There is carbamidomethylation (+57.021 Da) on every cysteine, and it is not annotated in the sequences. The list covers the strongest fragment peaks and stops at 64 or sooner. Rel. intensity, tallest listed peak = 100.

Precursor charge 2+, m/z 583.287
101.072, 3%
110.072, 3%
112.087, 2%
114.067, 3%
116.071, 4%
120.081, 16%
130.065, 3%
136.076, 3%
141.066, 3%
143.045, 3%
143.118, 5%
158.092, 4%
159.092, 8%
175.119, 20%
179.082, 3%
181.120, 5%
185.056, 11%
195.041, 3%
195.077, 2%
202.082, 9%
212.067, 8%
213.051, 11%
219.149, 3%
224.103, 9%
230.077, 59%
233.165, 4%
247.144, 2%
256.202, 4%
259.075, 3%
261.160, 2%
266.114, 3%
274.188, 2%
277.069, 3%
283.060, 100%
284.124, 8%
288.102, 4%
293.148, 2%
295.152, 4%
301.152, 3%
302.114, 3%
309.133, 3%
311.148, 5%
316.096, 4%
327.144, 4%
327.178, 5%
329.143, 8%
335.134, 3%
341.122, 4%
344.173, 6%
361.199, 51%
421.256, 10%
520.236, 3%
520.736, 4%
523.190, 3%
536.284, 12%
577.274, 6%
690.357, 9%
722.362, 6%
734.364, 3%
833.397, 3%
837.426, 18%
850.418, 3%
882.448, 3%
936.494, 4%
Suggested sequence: DNVFITDWR (secure)
Monoisotopic mass: 1164.5564 Da; Explained intensity: 47%; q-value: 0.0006; Stretches of unproven order: D1-N2, F4-I5, T6-D7
Explained peaks:
112.087,imm(R-NH3)
120.081,imm(F)
158.092,y1-NH3
159.092,imm(W)
175.119,y1
202.082,a2
212.067,b2-H2O
213.051,b2-NH3
219.149,internal VF-CO
230.077,b2
233.165,internal FI-CO
247.144,internal VF
261.160,internal FI
301.152,a3
302.114,internal DW
329.143,b3
344.173,y2-NH3
361.199,y2
577.274,y4
837.426,y6
936.494,y7

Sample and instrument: Taxonomy: Rattus norvegicus. Recorded for this sample: method: nanoLC-MS/MS, data-dependent acquisition, label-free. The proteins underwent trypsin digestion.